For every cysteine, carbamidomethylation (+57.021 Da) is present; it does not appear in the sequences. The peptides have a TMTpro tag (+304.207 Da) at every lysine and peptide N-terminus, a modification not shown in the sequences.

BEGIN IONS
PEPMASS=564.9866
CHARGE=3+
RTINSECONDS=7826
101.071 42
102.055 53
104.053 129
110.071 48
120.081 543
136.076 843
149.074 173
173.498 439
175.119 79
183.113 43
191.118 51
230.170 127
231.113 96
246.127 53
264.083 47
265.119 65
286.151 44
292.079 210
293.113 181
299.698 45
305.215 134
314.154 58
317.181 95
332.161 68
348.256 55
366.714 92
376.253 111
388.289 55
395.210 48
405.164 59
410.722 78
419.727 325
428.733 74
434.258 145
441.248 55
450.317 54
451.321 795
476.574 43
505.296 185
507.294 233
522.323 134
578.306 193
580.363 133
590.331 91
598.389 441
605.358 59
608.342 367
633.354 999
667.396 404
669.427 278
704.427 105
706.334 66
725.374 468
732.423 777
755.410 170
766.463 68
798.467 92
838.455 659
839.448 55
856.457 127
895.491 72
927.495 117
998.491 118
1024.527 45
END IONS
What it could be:
  EAQVYEAFK: 99%
PTMs: only the fixed ones; Precursor mass error: +0.0 ppm; Share of listed intensity explained: 49%; Protein: Succinate--CoA ligase [GDP-forming] subunit beta, mitochondrial (Suclg2, Q9Z2I8); Taxon: Mus musculus
Marked peaks:
mz,ion
633.354,b3
136.076,immonium Y
451.321,y1
732.423,b4
120.081,immonium F
598.389,y2
669.427,y3
505.296,b2
293.113,internal-YE
434.258,b1
305.215,whole tag
704.427,a4
798.467,y4
895.491,b5
265.119,internal-YE-28
605.358,a3
102.055,immonium E
1024.527,b6
299.698,y2(2+)
101.071,immonium Q

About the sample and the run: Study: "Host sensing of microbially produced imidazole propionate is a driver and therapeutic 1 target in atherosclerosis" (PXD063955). The sample comes from Mus musculus. For digestion, trypsin was used. MS/MS on Orbitrap Fusion, fragmentation by HCD.